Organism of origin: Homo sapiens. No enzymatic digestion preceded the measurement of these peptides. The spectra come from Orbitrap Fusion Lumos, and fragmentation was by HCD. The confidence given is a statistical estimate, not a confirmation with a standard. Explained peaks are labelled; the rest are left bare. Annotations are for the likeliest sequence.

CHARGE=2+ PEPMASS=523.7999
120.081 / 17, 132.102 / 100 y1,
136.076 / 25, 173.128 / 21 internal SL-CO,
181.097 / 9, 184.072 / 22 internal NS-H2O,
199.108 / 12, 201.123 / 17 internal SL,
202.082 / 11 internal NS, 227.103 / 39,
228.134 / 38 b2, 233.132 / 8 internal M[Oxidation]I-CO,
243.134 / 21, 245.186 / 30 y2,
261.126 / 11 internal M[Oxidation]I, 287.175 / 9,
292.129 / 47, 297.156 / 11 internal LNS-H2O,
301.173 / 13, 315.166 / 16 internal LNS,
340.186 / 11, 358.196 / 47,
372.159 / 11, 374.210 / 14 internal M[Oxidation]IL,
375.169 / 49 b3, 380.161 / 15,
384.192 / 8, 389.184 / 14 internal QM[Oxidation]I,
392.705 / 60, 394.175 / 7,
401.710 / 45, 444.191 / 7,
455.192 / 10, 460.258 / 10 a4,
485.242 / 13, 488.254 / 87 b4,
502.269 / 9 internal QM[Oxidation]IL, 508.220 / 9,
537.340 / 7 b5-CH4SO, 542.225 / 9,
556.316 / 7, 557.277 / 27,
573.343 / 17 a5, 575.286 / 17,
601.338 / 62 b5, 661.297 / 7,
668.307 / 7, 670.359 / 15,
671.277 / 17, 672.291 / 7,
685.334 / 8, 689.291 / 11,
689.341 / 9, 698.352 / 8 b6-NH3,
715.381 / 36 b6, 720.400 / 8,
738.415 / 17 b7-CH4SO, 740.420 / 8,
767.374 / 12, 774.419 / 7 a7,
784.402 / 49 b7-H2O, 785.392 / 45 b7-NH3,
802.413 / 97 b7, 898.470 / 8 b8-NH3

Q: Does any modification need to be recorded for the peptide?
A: Yes - oxidation on M3.

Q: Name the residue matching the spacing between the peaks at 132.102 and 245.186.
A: A difference of 113.084 is observed; it matches leucine or isoleucine (L/I), residue mass 113.084.

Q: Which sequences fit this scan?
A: VQM[Oxidation]ILNSLI
Conf.: 99%
Lower-ranked matches: none in contention

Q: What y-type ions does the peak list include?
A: y1 and y2.

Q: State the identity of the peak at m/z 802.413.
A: m/z 802.413 is due to b7, that is, the first 7 residues (VQMILNS), charge 1+.

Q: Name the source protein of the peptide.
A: Platelet glycoprotein 4 (CD36, P16671), residues 154 to 162.

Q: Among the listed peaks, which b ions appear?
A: b2, b3, b4, b5, b6 and b7.